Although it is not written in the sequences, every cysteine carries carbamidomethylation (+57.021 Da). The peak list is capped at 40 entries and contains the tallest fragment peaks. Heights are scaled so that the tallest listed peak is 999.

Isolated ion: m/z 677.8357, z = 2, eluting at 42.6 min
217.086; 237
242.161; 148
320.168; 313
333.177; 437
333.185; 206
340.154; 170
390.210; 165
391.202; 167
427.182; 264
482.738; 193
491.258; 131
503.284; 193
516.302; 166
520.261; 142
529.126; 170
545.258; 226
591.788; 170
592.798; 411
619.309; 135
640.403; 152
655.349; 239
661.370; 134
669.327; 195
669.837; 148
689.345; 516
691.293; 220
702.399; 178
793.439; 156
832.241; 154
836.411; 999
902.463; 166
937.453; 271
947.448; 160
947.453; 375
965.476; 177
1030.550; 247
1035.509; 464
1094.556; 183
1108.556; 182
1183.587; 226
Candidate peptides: {"TAFAQFGEVADAK": 0.99}
Modifications: none
Formula: C61H91N15O20
Monoisotopic mass: 1353.6565 Da
Intensity explained: 36%
Bond coverage: 7 of 12
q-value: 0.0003
From protein: Organelle RRM domain-containing protein 2, mitochondrial (ORRM2, Q9FIU6)
Residues: 74-86
Protein's organism: Arabidopsis thaliana
Peak labels: 333.18 = y3; 391.20 = b4; 482.74 = y9^2+; 503.28 = y5; 591.79 = y11^2+; 669.33 = p-NH3^2+; 689.35 = y7; 836.41 = y8; 947.45 = y9-NH3; 1035.51 = y10

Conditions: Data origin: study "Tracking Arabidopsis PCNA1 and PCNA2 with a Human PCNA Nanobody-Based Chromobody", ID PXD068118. In terms of species, the sample is from Arabidopsis thaliana. Conditions of this sample: material: flower buds; genotype: pPCNA1-PCNA1-TagRFP expressing; treatment: pull-down with RFP-Trap; extract: formaldehyde cross-linked RFP-Trap immunoprecipitate. Cleaved with trypsin. MS/MS acquired on timsTOF Pro 2.